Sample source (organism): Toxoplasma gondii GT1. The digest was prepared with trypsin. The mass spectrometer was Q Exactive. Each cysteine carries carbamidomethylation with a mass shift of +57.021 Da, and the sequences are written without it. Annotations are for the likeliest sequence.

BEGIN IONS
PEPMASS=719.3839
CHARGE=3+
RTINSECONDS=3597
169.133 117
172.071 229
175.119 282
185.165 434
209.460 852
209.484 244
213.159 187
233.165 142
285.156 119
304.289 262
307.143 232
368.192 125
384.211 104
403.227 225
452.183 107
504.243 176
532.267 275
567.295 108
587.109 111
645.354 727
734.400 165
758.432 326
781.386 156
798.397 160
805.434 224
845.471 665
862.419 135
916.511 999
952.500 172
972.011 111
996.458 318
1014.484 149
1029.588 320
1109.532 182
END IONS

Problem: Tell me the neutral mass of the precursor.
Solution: 2155.130 Da [(m/z − 1.00728) × 3].

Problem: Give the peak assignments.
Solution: 175.119 (y1), 403.227 (y3), 532.267 (y4), 645.354 (y5), 758.432 (y6), 845.471 (y7), 916.511 (y8), 1029.588 (y9), 213.159 (b2), 798.397 (b9), 1014.484 (b11), 996.458 (b11-H2O), 1109.532 (b12-H2O), 185.165 (a2)

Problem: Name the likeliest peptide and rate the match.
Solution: LVGADAAAEESLLASLLEVER
Match confidence: almost certain, 99%

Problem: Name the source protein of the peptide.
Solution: Uncharacterized protein (TGGT1_289520, S7VXP1), residues 1702 to 1722.

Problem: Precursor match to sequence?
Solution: That is an error of -3.4 ppm, since the calculated m/z is 719.3864.

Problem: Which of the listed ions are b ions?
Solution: b2, b9 and b11.